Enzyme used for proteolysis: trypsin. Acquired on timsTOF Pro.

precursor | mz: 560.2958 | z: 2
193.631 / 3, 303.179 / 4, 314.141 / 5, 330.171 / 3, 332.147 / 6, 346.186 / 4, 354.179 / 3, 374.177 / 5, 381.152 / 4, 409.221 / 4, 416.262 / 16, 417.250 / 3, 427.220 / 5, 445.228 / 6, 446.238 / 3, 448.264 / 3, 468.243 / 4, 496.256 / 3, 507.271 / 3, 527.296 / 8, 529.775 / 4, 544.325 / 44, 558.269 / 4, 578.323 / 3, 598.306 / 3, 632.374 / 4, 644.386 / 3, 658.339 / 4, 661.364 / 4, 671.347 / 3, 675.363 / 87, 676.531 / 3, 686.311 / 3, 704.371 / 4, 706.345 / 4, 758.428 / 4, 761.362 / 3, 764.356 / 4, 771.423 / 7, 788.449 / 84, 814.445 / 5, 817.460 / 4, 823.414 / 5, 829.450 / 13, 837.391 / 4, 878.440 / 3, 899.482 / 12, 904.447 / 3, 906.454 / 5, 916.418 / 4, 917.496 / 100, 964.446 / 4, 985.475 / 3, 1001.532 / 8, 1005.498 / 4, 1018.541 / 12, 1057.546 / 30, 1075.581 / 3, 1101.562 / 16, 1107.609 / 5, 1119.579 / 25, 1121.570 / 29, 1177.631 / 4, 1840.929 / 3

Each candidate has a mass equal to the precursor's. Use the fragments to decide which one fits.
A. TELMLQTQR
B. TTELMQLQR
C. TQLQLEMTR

B: TTELMQLQR. Per candidate, the matched b and y ions number 2 for A, 9 for B and 1 for C.

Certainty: secure, 99%
Assigned peaks: y2 = 303.179; b3-H2O = 314.141; b3 = 332.147; internal ELM = 374.177; y3 = 416.262; b4-H2O = 427.220; b4 = 445.228; y4-NH3 = 527.296; y4 = 544.325; b5-H2O = 558.269; y5-NH3 = 658.339; y5 = 675.363; y6-NH3 = 771.423; y6 = 788.449; y7-H2O = 899.482; y7 = 917.496; y8 = 1018.541